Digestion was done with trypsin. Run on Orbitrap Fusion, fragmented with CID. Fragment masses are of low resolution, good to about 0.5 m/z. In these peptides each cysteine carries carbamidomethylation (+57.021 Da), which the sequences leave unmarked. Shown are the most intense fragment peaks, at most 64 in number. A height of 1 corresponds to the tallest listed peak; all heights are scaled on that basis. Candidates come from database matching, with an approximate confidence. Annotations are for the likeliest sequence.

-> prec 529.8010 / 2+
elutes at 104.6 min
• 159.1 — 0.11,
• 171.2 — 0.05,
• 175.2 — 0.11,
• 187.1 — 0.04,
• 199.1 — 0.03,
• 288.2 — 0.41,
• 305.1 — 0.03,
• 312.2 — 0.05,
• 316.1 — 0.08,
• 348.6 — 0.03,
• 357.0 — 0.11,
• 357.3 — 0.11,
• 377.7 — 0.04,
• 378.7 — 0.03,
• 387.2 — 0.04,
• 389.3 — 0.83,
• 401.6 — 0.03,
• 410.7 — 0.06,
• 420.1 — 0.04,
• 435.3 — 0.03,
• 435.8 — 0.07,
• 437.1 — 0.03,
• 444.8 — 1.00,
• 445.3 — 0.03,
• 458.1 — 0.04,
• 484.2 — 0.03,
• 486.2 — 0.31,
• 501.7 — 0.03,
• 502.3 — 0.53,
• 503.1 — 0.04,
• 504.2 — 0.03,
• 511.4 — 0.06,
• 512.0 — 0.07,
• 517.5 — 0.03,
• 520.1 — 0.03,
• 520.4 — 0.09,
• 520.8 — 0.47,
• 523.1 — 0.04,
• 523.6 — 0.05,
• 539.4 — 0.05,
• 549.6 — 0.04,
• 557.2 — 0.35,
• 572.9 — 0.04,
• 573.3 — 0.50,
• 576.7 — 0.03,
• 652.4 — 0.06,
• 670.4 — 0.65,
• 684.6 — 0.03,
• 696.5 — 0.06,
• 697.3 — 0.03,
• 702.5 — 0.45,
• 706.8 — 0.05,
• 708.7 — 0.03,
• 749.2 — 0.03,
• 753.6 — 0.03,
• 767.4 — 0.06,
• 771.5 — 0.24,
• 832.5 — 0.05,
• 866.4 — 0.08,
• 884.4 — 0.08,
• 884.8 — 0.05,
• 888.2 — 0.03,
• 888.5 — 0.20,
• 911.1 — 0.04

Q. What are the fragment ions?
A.
m/z 175.2: y1 +R
m/z 288.2: y2 +L
m/z 389.3: y3 +T
m/z 502.3: y4 +L
m/z 573.3: y5 +A
m/z 702.5: y6 +E
m/z 888.5: y7 +W
m/z 444.8: y7^2+
m/z 171.2: b2 +GL
m/z 357.3: b3 +W
m/z 486.2: b4 +E
m/z 557.2: b5 +A
m/z 670.4: b6 +L
m/z 771.5: b7 +T
m/z 884.4: b8 +L
m/z 652.4: b6-H2O
m/z 520.8: precursor-H2O^2+
m/z 159.1: immonium W

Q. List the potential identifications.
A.
1) GLWEALTLR, 0.99